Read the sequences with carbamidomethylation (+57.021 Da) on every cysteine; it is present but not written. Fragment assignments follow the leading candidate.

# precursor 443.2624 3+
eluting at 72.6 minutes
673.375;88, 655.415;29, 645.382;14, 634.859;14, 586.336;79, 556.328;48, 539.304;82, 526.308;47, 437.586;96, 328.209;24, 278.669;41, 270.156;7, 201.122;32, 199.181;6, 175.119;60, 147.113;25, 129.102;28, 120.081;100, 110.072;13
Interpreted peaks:
mz,ion
175.119,y1 +R
556.328,y4 +PQR
278.669,y4++
586.336,y11++
526.308,b6
673.375,b7 +F
539.304,y4-NH3
270.156,y4-NH3++
645.382,a7
437.586,parent-NH3+++
120.081,Imm-F
Candidates, best first:
  RAALGGFVPQRR 0.90
Modified residues: none
Molecular formula: C58H98N22O14
Bonds covered: 5 of 11
Protein match: Pyruvate dehydrogenase E1 component (aceE, Q88QZ5)
Position in protein: 448-459
Measured neutral mass: 1326.765 Da
Residues the ladder does not order: A2-G6, P9-R11

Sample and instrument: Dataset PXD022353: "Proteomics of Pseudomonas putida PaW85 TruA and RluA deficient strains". Taxon: Pseudomonas putida KT2440. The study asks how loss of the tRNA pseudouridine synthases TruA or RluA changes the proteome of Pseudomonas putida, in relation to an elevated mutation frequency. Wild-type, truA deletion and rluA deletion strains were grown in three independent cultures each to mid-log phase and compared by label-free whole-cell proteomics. Experimental condition: strain: PaW85 (KT2440 isogenic); material: whole cells; genotype: truA deletion; medium: M9 glucose + casamino acids; time: mid-log phase. Digestion was done with trypsin. Measured on LTQ Orbitrap XL.